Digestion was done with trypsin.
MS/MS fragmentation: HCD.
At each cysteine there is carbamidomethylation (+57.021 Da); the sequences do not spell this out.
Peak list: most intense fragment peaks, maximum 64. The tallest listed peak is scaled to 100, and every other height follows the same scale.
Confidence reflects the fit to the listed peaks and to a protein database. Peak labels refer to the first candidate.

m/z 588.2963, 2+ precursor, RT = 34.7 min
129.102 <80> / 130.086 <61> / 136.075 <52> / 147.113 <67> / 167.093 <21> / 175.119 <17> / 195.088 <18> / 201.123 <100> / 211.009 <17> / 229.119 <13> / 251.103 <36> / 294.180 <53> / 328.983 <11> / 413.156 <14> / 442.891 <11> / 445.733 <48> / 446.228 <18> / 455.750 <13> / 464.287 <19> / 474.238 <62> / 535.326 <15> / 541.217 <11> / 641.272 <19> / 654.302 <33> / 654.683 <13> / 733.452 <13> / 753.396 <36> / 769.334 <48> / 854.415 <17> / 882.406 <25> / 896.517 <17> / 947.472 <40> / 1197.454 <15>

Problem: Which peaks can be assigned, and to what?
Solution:
| m/z | ion |
|---|---|
| 129.102 | y1-H2O |
| 130.086 | y1-NH3 |
| 147.113 | y1 |
| 167.093 | GH-CO internal |
| 195.088 | GH internal |
| 201.123 | a2 |
| 229.119 | b2 |
| 294.180 | y2 |
| 413.156 | GHW[Dioxidation] internal |
| 445.733 | y7^2 |
| 464.287 | y4 |
| 474.238 | y8^2 |
| 535.326 | y5 |
| 641.272 | b5 |
| 753.396 | y6 |
| 769.334 | b7 |
| 854.415 | a8 |
| 882.406 | b8 |
| 947.472 | y8 |

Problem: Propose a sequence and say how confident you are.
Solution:
  DLGHW[Dioxidation]AGLFK (0.90)

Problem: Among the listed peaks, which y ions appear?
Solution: y1, y2, y4, y5, y6, y7 and y8.